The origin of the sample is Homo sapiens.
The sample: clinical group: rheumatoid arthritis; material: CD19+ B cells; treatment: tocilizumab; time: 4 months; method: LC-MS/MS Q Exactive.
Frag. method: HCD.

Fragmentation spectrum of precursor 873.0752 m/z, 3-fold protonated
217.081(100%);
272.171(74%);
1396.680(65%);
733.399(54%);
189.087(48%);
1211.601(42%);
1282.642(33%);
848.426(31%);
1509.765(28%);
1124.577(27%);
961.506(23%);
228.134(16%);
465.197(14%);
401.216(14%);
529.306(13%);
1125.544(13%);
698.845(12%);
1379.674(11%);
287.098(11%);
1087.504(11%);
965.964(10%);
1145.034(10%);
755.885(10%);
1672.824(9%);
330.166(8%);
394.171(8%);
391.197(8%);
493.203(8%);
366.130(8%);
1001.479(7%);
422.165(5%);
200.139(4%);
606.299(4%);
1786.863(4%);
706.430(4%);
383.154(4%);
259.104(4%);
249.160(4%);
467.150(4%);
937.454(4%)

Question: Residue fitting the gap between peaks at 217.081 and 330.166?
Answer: A difference of 113.085 is observed; it matches leucine or isoleucine (L/I), residue mass 113.084.

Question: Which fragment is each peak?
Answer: 189.087 (a2) | 200.139 (internal IN-28) | 217.081 (b2) | 228.134 (internal IN) | 259.104 (internal GSN) | 272.171 (y2) | 287.098 (internal NGD) | 330.166 (b3) | 391.197 (internal NYI) | 401.216 (y3) | 422.165 (internal GSNY) | 529.306 (y4) | 606.299 (y10^2) | 698.845 (y12^2) | 733.399 (y6) | 848.426 (y7) | 937.454 (y16^2) | 961.506 (y8) | 965.964 (y17^2) | 1001.479 (y18^2) | 1087.504 (y20^2) | 1124.577 (y9) | 1211.601 (y10) | 1282.642 (y11) | 1379.674 (y12-17) | 1396.680 (y12) | 1509.765 (y13) | 1672.824 (y14) | 1786.863 (y15)

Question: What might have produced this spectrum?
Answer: SEINGDAGSNYINASYIDGFKEPR
Estimated confidence: 99%

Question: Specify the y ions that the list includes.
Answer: y2, y3, y4, y6, y7, y8, y9, y10, y11, y12, y13, y14, y15, y16, y17, y18 and y20.

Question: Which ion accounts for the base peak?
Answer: It is b2 at m/z 217.081: the first 2 residues (SE), charge 1+.